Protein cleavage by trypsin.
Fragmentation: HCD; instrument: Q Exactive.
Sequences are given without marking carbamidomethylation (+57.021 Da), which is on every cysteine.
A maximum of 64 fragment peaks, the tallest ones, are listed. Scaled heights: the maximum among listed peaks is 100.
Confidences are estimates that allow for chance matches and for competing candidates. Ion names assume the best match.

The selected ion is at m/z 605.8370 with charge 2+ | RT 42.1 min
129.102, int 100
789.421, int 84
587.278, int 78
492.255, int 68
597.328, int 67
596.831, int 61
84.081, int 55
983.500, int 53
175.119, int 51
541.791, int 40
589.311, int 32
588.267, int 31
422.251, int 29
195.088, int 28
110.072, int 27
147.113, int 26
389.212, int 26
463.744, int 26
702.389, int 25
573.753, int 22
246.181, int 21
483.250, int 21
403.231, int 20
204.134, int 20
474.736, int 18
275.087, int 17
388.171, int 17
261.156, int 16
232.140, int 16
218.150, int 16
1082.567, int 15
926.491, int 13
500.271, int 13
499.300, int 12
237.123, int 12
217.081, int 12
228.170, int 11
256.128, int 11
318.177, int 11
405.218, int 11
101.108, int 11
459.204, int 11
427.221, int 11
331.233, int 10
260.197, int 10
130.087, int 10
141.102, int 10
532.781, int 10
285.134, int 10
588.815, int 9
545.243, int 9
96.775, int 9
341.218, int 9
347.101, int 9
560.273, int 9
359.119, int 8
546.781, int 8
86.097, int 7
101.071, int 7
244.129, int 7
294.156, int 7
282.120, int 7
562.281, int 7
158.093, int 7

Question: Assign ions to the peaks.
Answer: 175.12: y1 +R, 232.14: y2 +G, 589.31: y5 +TQQ, 702.39: y6 +L, 789.42: y7 +S, 463.74: y8^2 +H, 983.50: y9 +G, 492.26: y9^2, 1082.57: y10 +V, 541.79: y10^2, 228.17: b2 +KV, 422.25: b4 +GH, 158.09: y1-NH3, 483.25: y9-H2O^2, 532.78: y10-H2O^2, 101.11: a1, 596.83: precursor-H2O^2, 597.33: precursor-NH3^2, 195.09: int(GH), 282.12: int(GHS), 294.16: int(VGH), 84.08: imm K-NH3, 86.10: imm L/I, 101.07: imm Q, 110.07: imm H

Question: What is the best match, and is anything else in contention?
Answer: KVGHSLTQQGR
Estimated confidence: 0.99

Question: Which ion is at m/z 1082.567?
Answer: At m/z 1082.567 the ion is y10, which denotes the last 10 residues (VGHSLTQQGR), charge 1+.